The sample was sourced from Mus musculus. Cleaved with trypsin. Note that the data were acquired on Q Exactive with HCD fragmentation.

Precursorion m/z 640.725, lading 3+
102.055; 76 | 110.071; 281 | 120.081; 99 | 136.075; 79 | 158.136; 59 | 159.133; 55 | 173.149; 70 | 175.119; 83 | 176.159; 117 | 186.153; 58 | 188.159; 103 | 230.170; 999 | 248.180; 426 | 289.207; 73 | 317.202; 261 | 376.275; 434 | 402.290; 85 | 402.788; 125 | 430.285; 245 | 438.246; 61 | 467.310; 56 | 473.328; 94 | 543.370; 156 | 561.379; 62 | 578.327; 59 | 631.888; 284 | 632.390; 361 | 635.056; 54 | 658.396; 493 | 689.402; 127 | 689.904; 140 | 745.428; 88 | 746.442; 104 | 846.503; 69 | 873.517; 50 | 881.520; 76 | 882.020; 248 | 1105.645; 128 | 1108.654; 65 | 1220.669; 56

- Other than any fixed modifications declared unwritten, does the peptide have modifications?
  Yes, the following: a TMT 6/10/11-plex tag on the N-terminus, deamidation on N4, a TMT 6/10/11-plex tag on K10 and a TMT 6/10/11-plex tag on K11.

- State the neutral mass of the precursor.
  In daltons, 1919.153, from (m/z − 1.00728) × 3.

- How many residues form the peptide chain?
  Length: 11 residues.

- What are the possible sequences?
  [TMT6plex]-SLLN[Deamidated]SLEEAK[TMT6plex]K[TMT6plex]
Assignment confidence: near certain, 99%

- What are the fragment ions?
  102.06 (imm E) | 230.17 (whole tag) | 289.21 (a1) | 317.20 (b1) | 376.28 (y1) | 402.29 (a2) | 402.79 (y3^2) | 430.29 (b2) | 467.31 (y4^2) | 543.37 (b3) | 631.89 (y7^2) | 632.39 (y7^2 13C) | 658.40 (b4) | 689.40 (y8^2) | 689.90 (y8^2 13C) | 745.43 (b5)

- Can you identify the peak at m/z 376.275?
  Ion: y1. m/z: 376.275. Corresponds to the last residue (K), charge 1+.